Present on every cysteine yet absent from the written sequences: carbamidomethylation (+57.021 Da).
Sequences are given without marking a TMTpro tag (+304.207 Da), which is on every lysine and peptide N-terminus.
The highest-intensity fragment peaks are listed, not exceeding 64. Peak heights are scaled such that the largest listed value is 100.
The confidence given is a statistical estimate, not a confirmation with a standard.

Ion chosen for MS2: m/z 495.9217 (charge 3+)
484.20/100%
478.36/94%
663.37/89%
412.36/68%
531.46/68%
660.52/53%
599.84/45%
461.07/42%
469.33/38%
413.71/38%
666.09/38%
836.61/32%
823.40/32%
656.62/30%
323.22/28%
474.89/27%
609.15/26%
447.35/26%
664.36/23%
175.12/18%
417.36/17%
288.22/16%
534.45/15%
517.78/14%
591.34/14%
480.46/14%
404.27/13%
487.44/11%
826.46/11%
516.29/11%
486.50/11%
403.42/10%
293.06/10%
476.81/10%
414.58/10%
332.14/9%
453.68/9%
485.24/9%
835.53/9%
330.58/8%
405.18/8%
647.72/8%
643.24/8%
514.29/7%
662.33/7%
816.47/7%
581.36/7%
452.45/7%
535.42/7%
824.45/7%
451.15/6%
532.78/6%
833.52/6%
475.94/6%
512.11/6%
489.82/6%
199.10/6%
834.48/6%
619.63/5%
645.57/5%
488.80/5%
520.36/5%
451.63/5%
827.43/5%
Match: AASEYENEIR, probability 99%
Modified residues: only the fixed ones
Elemental formula: C57[13C]7H101N15[15N]2O23
Theoretical neutral mass: 1484.7432 Da
Bond coverage: 8 of 9
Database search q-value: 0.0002
Protein's organism: Mus musculus
Measured neutral mass: 1484.743 Da
Annotation:
m/z 175.12: y1
m/z 288.22: y2
m/z 417.36: y3
m/z 531.46: y4
m/z 660.52: y5
m/z 330.58: y5(2+)
m/z 823.40: y6
m/z 412.36: y6(2+)
m/z 476.81: y7(2+)
m/z 520.36: y8(2+)
m/z 447.35: b2
m/z 534.45: b3
m/z 663.37: b4
m/z 826.46: b5
m/z 413.71: b5(2+)
m/z 478.36: b6(2+)
m/z 599.84: b8(2+)
m/z 656.62: b9(2+)
m/z 514.29: y4-NH3
m/z 403.42: y6-H2O(2+)
m/z 516.29: b3-H2O
m/z 469.33: b6-H2O(2+)
m/z 664.36: b4 isotope
m/z 824.45: y6 isotope
m/z 827.43: b5 isotope

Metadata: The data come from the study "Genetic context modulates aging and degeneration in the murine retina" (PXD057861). The specimen is from Mus musculus. Proteomics part of a multi-omics study of retinal aging across nine genetically diverse mouse strains (C57BL/6J, 129S1/SvImJ, NZO/HlLtJ, WSB/EiJ, CAST/EiJ, PWK/PhJ, NOD/ShiLtJ, A/J, BALB/cJ) at 4, 12 and 18+ months in both sexes. Retinal samples were randomized into TMTpro 16-plex multiplexes with a pooled carrier channel, so each run mixes strains and ages. Experimental condition: material: retina; mixed conditions: nine mouse strains at 4, 12 and 18 months, both sexes, plus pooled carrier channel. The sample was digested using trypsin. The mass spectrometer used was Orbitrap Eclipse, with CID as the fragmentation method. MS2 resolution: low (0.5 m/z tolerance).